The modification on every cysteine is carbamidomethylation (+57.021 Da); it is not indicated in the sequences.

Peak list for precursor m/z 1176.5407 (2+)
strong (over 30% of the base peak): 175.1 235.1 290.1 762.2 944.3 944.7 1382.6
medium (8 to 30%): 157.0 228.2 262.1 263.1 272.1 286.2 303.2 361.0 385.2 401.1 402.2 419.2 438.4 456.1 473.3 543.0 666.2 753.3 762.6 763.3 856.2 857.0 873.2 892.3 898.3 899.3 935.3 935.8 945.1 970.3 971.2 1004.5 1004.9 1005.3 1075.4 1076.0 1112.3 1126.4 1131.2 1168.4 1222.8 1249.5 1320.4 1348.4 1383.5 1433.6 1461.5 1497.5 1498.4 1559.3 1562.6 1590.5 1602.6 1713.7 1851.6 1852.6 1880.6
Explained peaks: 175.1 (y(1)), 303.2 (y(2)), 402.2 (y(3)), 473.3 (y(4)), 762.2 (y(6)), 1004.5 (y(8)), 1075.4 (y(9)), 1382.6 (y(11)), 1497.5 (y(12)), 944.7 (y(15)++), 263.1 (b(2)), 970.3 (b(8)), 1348.4 (b(11)), 1461.5 (b(12)), 1590.5 (b(13)), 157.0 (y(1)-H2O), 286.2 (y(2)-NH3), 385.2 (y(3)-NH3), 456.1 (y(4)-NH3), 873.2 (y(7)-H2O), 1112.3 (b(9)-H2O), 235.1 (a(2)), 1249.5 (a(10)), 1433.6 (a(12)), 1562.6 (a(13)), 1851.6 (a(15)), 971.2 (b(8) M+1), 1383.5 (y(11) M+1), 1498.4 (y(12) M+1)
Leading candidate: YVSDSFRDCFALECEAVKR
ID confidence: 0.99
Other contenders: none close
Mass error: -0.3 ppm; Intensity explained: 56%; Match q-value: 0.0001; Order taken from the database: Y1-V2, S3-D4, S5-R7, C9-F10, C14-E15

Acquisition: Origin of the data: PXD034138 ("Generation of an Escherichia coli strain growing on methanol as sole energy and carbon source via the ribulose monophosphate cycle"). Organism: Escherichia coli. Recorded for this sample: material: cells. Proteins were cut into peptides with trypsin. Mass spectrometer: Orbitrap Fusion Lumos. Fragment masses are of low resolution, good to about 0.5 m/z.